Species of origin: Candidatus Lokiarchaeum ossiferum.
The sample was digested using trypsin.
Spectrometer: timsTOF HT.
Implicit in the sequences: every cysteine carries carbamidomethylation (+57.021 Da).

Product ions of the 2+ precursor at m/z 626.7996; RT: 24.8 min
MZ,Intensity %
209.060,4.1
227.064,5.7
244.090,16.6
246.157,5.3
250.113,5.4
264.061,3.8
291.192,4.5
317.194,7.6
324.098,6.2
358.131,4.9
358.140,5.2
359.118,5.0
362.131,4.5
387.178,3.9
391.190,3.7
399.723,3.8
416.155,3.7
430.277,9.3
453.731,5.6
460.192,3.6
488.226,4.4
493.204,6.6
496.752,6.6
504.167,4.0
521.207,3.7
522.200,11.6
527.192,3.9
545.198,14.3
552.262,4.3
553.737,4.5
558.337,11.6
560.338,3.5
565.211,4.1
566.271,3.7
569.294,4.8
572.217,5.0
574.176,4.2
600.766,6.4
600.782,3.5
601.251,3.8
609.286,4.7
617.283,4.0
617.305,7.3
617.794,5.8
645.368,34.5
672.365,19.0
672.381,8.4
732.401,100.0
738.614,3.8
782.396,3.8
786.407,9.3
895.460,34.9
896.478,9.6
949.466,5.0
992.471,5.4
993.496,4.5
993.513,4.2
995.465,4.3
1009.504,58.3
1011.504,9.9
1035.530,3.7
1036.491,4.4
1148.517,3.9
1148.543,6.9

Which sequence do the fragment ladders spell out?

The neutral mass calculated from the precursor m/z 626.7996 and charge 2+ is 1251.585 Da.

y-ion ladder, read starting at the C-terminus, from H2O plus a proton (19.018):
y2 246.157: +227.139 = possibly A + R, or L/I + N, or Q + V
y3 317.194: +71.037 = A
y4 430.277: +113.083 = L/I
y5 558.337: +128.060 = Q
y6 645.368: +87.031 = S
y7 732.401: +87.033 = S
y8 895.460: +163.059 = Y
y9 1009.504: +114.044 = N
Whole peptide (MH+) minus the last y ion: 243.09 = possibly D + Q, or E + N, or G + W

b series, read from the N-terminus, starting from a proton (1.007):
b2 244.090: +243.083 = possibly D + Q, or E + N, or G + W
b3 358.131: +114.041 = N
b4 521.207: +163.076 = Y

Reading, N- to C-terminus: [gap 243.083]NYSSQLA[gap 227.139] (unresolved stretches are given as masses). L stands for leucine or isoleucine, which have the same mass.

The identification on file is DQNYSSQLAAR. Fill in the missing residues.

- DQ: calculated 243.086, observed 243.083
- AR: calculated 227.138, observed 227.139
Peptide mass: 1251.584 Da (calculated).

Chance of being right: 99%
Peak identities: 246.157 (y2); 317.194 (y3); 430.277 (y4); 558.337 (y5); 645.368 (y6); 732.401 (y7); 895.460 (y8); 1009.504 (y9); 569.294 (y10++); 244.090 (b2); 358.131 (b3); 521.207 (b4); 992.471 (y9-NH3); 496.752 (y9-NH3++); 227.064 (b2-NH3); 504.167 (b4-NH3); 493.204 (a4); 617.794 (prec-H2O++)